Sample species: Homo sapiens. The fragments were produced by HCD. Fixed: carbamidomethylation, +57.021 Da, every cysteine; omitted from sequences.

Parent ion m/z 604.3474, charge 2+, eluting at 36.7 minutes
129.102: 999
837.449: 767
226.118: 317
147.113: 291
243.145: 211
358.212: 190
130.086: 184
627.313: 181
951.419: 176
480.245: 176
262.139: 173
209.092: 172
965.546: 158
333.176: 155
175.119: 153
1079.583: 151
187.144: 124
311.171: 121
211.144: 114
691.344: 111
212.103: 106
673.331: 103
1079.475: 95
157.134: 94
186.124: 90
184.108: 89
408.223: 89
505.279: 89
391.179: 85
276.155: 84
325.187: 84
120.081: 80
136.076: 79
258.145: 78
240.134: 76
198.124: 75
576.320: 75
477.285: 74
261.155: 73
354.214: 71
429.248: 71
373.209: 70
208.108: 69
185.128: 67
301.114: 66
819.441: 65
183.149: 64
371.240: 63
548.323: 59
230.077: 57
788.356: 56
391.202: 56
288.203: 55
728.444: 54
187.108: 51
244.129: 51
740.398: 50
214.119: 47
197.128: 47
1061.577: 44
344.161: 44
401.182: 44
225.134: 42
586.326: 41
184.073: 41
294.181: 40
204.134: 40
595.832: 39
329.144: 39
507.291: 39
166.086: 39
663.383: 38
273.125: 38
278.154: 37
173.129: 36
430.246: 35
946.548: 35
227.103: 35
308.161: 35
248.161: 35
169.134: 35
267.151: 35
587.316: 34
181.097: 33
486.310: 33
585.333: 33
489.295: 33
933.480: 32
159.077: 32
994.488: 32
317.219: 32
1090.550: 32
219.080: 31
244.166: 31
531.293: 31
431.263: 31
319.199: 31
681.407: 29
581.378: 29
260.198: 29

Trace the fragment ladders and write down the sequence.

The precursor's neutral mass is 1206.680 Da, given m/z 604.3474 and charge 2+.

The y ions, taken from the C-terminus, build up from water plus a proton (19.018):
y1 147.113: +128.095 = K
y2 262.139: +115.026 = D
y3 333.176: +71.037 = A
y4 480.245: +147.069 = F
y5 627.313: +147.068 = F
y6 740.398: +113.085 = L/I
y7 837.449: +97.051 = P
y8 965.546: +128.097 = K
y9 1079.583: +114.037 = N
Final y -> MH+: 128.10 = K

Reading from the N-terminal end, the b series starts at a proton (1.007):
b2 243.145: +242.138 = possibly E + L/I, or K + N
b3 371.240: +128.095 = K
b5 581.378: +210.138 = possibly L/I + P
b6 728.444: +147.066 = F
b8 946.548: +218.104 = possibly A + F
b9 1061.577: +115.029 = D
From: last b ion; to: whole peptide (MH+ - H2O); difference: 128.10 = K

The matched peptide is KNKPLFFADK, calculated mass 1206.676 Da. These steps cannot tell L from I.

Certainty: confident, 99%
Matched peaks: y1 147.113 | y2 262.139 | y3 333.176 | y4 480.245 | y5 627.313 | y6 740.398 | y7 837.449 | y8 965.546 | y9 1079.583 | b2 243.145 | b3 371.240 | b5 581.378 | b6 728.444 | b8 946.548 | b9 1061.577 | b9(2+) 531.293 | y1-H2O 129.102 | y1-NH3 130.086 | y2-H2O 244.129 | y7-H2O 819.441 | b2-H2O 225.134 | b2-NH3 226.118 | b3-NH3 354.214 | p-NH3(2+) 595.832 | int. PLF 358.212 | int. KPLF 486.310 | int. PLFF 505.279 | int. PLFFA 576.320 | int. PLFFAD 691.344 | F immonium 120.081